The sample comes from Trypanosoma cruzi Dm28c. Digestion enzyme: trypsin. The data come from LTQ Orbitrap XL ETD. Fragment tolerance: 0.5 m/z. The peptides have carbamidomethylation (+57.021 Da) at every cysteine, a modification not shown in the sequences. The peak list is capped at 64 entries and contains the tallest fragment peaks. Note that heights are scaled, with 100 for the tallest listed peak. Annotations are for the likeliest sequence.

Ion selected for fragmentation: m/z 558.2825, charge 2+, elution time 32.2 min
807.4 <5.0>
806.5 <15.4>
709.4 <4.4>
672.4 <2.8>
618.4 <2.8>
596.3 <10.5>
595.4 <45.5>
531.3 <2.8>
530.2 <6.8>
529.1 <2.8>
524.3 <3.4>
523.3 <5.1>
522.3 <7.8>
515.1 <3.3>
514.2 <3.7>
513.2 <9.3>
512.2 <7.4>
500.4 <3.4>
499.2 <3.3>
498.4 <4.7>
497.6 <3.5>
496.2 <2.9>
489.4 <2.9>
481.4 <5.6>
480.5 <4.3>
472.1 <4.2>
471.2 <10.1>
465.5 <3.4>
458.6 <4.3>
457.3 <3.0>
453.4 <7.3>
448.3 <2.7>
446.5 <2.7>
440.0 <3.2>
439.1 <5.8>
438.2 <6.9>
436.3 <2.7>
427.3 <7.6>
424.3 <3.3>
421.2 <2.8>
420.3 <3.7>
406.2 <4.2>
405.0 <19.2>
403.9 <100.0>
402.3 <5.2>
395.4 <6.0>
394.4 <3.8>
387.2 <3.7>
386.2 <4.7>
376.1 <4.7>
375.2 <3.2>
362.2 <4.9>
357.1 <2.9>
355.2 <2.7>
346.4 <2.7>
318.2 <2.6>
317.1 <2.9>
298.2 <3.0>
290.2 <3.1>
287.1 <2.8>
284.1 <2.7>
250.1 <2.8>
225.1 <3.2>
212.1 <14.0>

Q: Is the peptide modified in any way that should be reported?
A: Yes. Present: cyclisation to pyroglutamate on the N-terminus.

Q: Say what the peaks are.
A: y2 at 290.2 | y3 at 427.3 | y4 at 498.4 | y5 at 595.4 | y6 at 709.4 | y7 at 806.5 | y7 2+ at 403.9 | b6 at 618.4 | b9 2+ at 471.2 | b7-NH3 at 672.4 | y5 isotope at 596.3 | y7 isotope at 807.4

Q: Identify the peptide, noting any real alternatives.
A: (-17.03)-QVVPNPAHDR (firm, 99%)

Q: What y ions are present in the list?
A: y2, y3, y4, y5, y6 and y7.

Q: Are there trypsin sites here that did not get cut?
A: Missed cleavages: none.